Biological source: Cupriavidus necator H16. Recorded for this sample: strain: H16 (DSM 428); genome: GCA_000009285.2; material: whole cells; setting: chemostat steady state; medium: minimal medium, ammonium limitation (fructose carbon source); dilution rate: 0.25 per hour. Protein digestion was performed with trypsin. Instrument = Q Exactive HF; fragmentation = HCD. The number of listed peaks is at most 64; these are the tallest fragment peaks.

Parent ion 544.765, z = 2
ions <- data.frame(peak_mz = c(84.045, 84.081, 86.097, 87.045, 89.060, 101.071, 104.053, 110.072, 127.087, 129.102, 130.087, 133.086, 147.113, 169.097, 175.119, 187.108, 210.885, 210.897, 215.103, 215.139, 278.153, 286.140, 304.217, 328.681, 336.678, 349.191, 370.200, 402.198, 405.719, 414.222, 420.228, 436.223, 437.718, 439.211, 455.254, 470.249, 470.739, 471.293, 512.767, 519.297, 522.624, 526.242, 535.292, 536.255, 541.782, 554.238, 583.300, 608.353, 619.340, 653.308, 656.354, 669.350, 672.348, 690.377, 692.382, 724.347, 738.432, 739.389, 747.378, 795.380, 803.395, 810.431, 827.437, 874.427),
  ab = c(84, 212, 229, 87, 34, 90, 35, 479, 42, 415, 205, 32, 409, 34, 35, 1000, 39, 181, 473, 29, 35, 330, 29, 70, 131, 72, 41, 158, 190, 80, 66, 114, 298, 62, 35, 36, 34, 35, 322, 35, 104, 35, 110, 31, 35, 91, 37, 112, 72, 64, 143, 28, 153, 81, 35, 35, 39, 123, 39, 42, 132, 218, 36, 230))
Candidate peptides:
- DVAMHVAAM[+15.9949]K, probability 99%
PTMs: oxidation on M9 | Cleavages seen: 8 of 9 | Observed mass: 1087.515 Da | Residues whose order the peaks leave open: D1-V2
Peak labels: 147.113 [y1 +K]; 436.223 [y4 +AAM[+15.9949]]; 535.292 [y5 +V]; 672.348 [y6 +H]; 336.678 [y6++]; 803.395 [y7 +M]; 402.198 [y7++]; 874.427 [y8 +A]; 437.718 [y8++]; 215.103 [b2 +DV]; 286.140 [b3 +A]; 554.238 [b5 +MH]; 653.308 [b6 +V]; 724.347 [b7 +A]; 795.380 [b8 +A]; 129.102 [y1-H2O]; 130.087 [y1-NH3]; 471.293 [y5-CH4SO]; 608.353 [y6-CH4SO]; 739.389 [y7-CH4SO]; 370.200 [y7-CH4SO++]; 810.431 [y8-CH4SO]; 405.719 [y8-CH4SO++]; 187.108 [a2]; 526.242 [a5]; 512.767 [precursor-CH4SO++]; 536.255 [precursor-NH3++]; 439.211 [internal VAMH]; 84.081 [imm(K-NH3)]; 104.053 [imm(M)]; 110.072 [imm(H)]